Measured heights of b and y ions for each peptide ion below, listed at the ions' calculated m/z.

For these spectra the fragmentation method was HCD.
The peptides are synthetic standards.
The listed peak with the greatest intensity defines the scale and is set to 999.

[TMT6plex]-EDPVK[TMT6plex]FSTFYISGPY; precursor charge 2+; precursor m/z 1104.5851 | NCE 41
182.081 -- 20 y(1)
279.134 -- 619 y(2)
336.155 -- 100 y(3)
359.213 -- 230 b(1)
423.187 -- 10 y(4)
474.240 -- 999 b(2)
571.292 -- 50 b(3)
631.363 -- 160 b(7)^2+
670.361 -- 70 b(4)
681.887 -- 230 b(8)^2+
755.421 -- 160 b(9)^2+
836.953 -- 60 b(10)^2+
1027.619 -- 30 b(5)
1174.687 -- 20 b(6)

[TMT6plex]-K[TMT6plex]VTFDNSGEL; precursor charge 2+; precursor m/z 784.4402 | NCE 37
132.102 -- 70 y(1)
261.145 -- 10 y(2)
525.323 -- 999 b(5)^2+
582.345 -- 350 b(6)^2+
587.428 -- 160 b(1)
625.861 -- 180 b(7)^2+
654.372 -- 210 b(8)^2+
686.497 -- 50 b(2)
718.893 -- 130 b(9)^2+
787.544 -- 40 b(3)
934.613 -- 20 b(4)
1049.640 -- 70 b(5)
1163.682 -- 40 b(6)
1250.714 -- 10 b(7)
1307.736 -- 10 b(8)

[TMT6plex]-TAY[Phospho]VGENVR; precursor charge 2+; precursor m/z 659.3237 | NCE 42
175.119 -- 999 y(1)
274.187 -- 260 y(2)
331.218 -- 340 b(1)
388.230 -- 400 y(3)
402.255 -- 400 b(2)
517.273 -- 80 y(4)
574.294 -- 210 y(5)
645.285 -- 420 b(3)
673.363 -- 130 y(6)
744.353 -- 160 b(4)
801.375 -- 180 b(5)
916.392 -- 50 y(7)
930.417 -- 120 b(6)
987.430 -- 80 y(8)
1044.460 -- 110 b(7)

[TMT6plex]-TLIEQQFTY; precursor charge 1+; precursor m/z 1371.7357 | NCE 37
283.129 -- 20 y(2)
331.218 -- 739 b(1)
444.302 -- 999 b(2)
557.386 -- 420 b(3)
686.429 -- 370 b(4)
814.487 -- 180 b(5)
942.546 -- 90 b(6)
1089.614 -- 10 b(7)

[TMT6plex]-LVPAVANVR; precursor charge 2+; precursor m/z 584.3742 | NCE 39
175.119 -- 360 y(1)
274.187 -- 70 y(2)
343.254 -- 999 b(1)
363.716 -- 30 y(7)^2+
388.230 -- 30 y(3)
442.323 -- 709 b(2)
459.267 -- 40 y(4)
539.375 -- 10 b(3)
558.336 -- 40 y(5)
610.413 -- 340 b(4)
629.373 -- 40 y(6)
726.426 -- 879 y(7)
780.518 -- 120 b(6)
825.494 -- 290 y(8)
894.561 -- 100 b(7)

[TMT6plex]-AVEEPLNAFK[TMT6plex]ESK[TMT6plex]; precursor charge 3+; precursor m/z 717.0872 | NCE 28
301.207 -- 568 b(1)
376.276 -- 252 y(1)
400.276 -- 368 b(2)
463.308 -- 358 y(2)
475.308 -- 158 y(4)^2+
529.318 -- 536 b(3)
548.842 -- 210 y(5)^2+
584.361 -- 210 y(6)^2+
592.350 -- 294 y(3)
641.382 -- 210 y(7)^2+
658.361 -- 999 b(4)
697.924 -- 32 y(8)^2+
746.450 -- 957 y(9)^2+
755.414 -- 84 b(5)
779.456 -- 200 b(10)^2+
810.972 -- 252 y(10)^2+
843.977 -- 168 b(11)^2+
868.498 -- 189 b(6)
875.493 -- 294 y(11)^2+
887.493 -- 84 b(12)^2+
925.027 -- 347 y(12)^2+
949.608 -- 200 y(4)
982.541 -- 189 b(7)
1053.578 -- 147 b(8)
1096.677 -- 179 y(5)
1167.714 -- 116 y(6)
1200.646 -- 84 b(9)
1281.757 -- 105 y(7)
1394.841 -- 32 y(8)
1491.894 -- 158 y(9)
1620.936 -- 42 y(10)
1749.979 -- 21 y(11)

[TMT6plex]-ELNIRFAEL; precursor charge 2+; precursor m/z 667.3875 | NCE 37
132.102 -- 80 y(1)
261.145 -- 70 y(2)
332.182 -- 30 y(3)
359.213 -- 619 b(1)
428.266 -- 679 b(5)^2+
472.297 -- 330 b(2)
501.800 -- 110 b(6)^2+
537.319 -- 200 b(7)^2+
586.340 -- 999 b(3)
601.840 -- 679 b(8)^2+
635.351 -- 120 y(5)
699.424 -- 360 b(4)
748.435 -- 100 y(6)
862.478 -- 230 y(7)
975.562 -- 350 y(8)

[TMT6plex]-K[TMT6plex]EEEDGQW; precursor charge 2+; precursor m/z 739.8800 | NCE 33
205.097 -- 40 y(1)
333.156 -- 10 y(2)
487.782 -- 90 b(4)^2+
545.295 -- 999 b(5)^2+
573.806 -- 160 b(6)^2+
587.428 -- 30 b(1)
637.835 -- 709 b(7)^2+
716.471 -- 20 b(2)
845.513 -- 10 b(3)
974.556 -- 20 b(4)
1089.583 -- 40 b(5)
1146.604 -- 40 b(6)
1274.663 -- 30 b(7)

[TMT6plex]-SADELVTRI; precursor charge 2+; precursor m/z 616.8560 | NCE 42
132.102 -- 20 y(1)
288.203 -- 60 y(2)
317.202 -- 170 b(1)
388.239 -- 100 b(2)
389.251 -- 90 y(3)
488.319 -- 180 y(4)
503.266 -- 699 b(3)
551.309 -- 150 b(8)^2+
601.403 -- 140 y(5)
632.309 -- 999 b(4)
730.446 -- 300 y(6)
745.393 -- 719 b(5)
844.461 -- 210 b(6)
845.473 -- 120 y(7)
916.510 -- 50 y(8)
945.509 -- 90 b(7)

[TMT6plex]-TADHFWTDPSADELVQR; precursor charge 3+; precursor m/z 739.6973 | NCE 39
175.119 -- 100 y(1)
303.178 -- 50 y(2)
327.674 -- 699 b(4)^2+
331.218 -- 40 b(1)
401.208 -- 180 b(5)^2+
402.246 -- 70 y(3)
494.248 -- 60 b(6)^2+
507.764 -- 20 y(9)^2+
515.330 -- 90 y(4)
517.282 -- 999 b(3)
544.772 -- 40 b(7)^2+
602.285 -- 60 b(8)^2+
644.373 -- 260 y(5)
654.341 -- 649 b(4)
759.400 -- 70 y(6)
801.409 -- 150 b(5)
830.437 -- 90 y(7)
917.469 -- 150 y(8)
987.489 -- 20 b(6)
1014.521 -- 809 y(9)
1129.548 -- 70 y(10)
1203.563 -- 40 b(8)
1230.596 -- 80 y(11)
1416.675 -- 40 y(12)

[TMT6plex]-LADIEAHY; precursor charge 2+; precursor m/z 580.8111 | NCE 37
182.081 -- 10 y(1)
319.140 -- 260 y(2)
343.254 -- 100 b(1)
390.177 -- 50 y(3)
414.291 -- 60 b(2)
490.274 -- 30 b(7)^2+
519.220 -- 10 y(4)
529.318 -- 689 b(3)
632.304 -- 20 y(5)
642.402 -- 330 b(4)
771.445 -- 999 b(5)
818.368 -- 10 y(7)
842.482 -- 579 b(6)

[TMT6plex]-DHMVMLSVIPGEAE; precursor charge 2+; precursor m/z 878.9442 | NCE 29
502.214 -- 999 y(5)
522.264 -- 160 b(7)^2+
613.297 -- 90 b(3)
615.298 -- 90 y(6)
628.341 -- 50 b(9)^2+
712.365 -- 130 b(4)
843.405 -- 100 b(5)
956.490 -- 180 b(6)
1043.521 -- 110 b(7)
1142.590 -- 200 b(8)
1255.674 -- 509 b(9)